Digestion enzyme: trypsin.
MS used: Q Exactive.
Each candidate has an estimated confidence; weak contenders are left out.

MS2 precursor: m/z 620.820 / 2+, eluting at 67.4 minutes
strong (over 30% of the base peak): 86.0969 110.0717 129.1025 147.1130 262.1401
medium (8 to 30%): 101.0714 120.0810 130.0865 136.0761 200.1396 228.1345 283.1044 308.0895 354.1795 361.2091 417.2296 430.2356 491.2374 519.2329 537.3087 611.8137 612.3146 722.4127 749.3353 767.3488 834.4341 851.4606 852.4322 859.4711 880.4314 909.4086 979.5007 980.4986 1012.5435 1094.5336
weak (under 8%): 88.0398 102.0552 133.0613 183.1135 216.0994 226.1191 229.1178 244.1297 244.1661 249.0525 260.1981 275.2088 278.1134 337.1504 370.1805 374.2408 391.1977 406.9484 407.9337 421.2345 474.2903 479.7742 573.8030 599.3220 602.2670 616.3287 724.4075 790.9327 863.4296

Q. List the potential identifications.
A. (pyro)-QGNVHTFLVDK
Est. probability: 99%

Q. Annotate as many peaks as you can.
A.
86.0969	Imm-L/I
88.0398	Imm-D
101.0714	Imm-Q
110.0717	Imm-H
120.0810	Imm-F
129.1025	y1-H2O
130.0865	y1-NH3
147.1130	y1
244.1297	y2-H2O
262.1401	y2
283.1044	b3
361.2091	y3
421.2345	y7-H2O(2+)
430.2356	y7(2+)
474.2903	y4
479.7742	y8(2+)
491.2374	a5
519.2329	b5
602.2670	b6-H2O
611.8137	precursor-H2O(2+)
612.3146	precursor-NH3(2+)
722.4127	y6
749.3353	b7-H2O
767.3488	b7
852.4322	a8
859.4711	y7
880.4314	b8
979.5007	b9
980.4986	b9 iso1
1094.5336	b10

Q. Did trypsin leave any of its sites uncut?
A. No missed sites.